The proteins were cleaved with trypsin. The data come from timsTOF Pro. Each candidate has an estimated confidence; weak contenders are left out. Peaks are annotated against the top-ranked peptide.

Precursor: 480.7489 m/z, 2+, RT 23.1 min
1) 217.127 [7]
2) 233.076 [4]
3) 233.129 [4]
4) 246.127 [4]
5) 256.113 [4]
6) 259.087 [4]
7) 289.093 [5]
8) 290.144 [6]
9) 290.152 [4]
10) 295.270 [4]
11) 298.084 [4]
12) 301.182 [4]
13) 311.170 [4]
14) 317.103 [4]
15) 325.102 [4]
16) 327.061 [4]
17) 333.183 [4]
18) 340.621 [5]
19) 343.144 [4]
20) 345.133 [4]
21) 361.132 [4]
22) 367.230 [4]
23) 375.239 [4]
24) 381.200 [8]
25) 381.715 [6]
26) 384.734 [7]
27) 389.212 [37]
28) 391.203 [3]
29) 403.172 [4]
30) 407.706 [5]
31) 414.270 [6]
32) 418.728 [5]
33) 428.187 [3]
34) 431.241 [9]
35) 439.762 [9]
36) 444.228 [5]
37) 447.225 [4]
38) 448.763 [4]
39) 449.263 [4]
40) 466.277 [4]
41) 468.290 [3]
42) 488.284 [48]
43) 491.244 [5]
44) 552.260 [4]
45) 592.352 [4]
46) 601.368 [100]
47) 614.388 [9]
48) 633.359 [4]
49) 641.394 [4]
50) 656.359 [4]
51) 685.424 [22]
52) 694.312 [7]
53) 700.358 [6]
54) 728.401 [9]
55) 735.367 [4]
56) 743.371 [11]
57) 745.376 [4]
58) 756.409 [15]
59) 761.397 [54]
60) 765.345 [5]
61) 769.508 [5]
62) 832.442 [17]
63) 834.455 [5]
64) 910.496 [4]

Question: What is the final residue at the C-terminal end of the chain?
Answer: It is arginine (R).

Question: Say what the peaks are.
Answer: y5 601.368, y6 761.397, y4 488.284, y3 389.212, y7 832.442, y6^2 381.200, y2 290.144, int. AC[+57.0215]LV 444.228, y5^2 301.182

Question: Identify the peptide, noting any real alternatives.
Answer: GAAC[+57.0215]LVVDR, probability 99%